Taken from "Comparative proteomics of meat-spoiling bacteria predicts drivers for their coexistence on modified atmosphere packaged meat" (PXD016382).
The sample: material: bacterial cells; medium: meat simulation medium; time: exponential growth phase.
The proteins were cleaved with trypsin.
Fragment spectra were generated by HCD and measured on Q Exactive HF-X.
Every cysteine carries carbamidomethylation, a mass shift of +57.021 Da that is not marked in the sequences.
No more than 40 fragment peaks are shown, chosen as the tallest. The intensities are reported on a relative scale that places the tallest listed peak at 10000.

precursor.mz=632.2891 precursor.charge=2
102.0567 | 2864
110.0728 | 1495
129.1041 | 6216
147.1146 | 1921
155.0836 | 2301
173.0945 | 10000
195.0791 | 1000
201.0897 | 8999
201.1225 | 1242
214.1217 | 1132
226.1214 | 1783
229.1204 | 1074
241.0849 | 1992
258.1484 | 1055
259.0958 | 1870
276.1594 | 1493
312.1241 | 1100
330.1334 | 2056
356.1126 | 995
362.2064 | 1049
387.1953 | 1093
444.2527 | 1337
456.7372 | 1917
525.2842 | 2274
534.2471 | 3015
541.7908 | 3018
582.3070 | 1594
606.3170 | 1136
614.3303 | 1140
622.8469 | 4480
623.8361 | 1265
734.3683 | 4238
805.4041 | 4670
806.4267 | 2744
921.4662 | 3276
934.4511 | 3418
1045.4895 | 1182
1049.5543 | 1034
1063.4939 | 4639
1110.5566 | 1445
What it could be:
* AEEEATVEEEK (0.99)
Molecular formula: C51H82N12O25 | Monoisotopic mass: 1262.5514 Da | Precursor error: +9.7 ppm | Share of listed intensity explained: 63% | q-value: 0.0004 | Precursor neutral mass: 1262.564 Da
Peak assignments: 102.0567: E immonium; 129.1041: y1-18; 147.1146: y1; 173.0945: a2; 201.0897: b2; 229.1204: internal VE; 241.0849: internal EE-18; 258.1484: y2-18; 259.0958: internal EE; 276.1594: y2; 312.1241: b3-18; 330.1334: b3; 387.1953: y3-18; 534.2471: y4; 734.3683: y6; 805.4041: y7; 934.4511: y8; 1045.4895: y9-18; 1063.4939: y9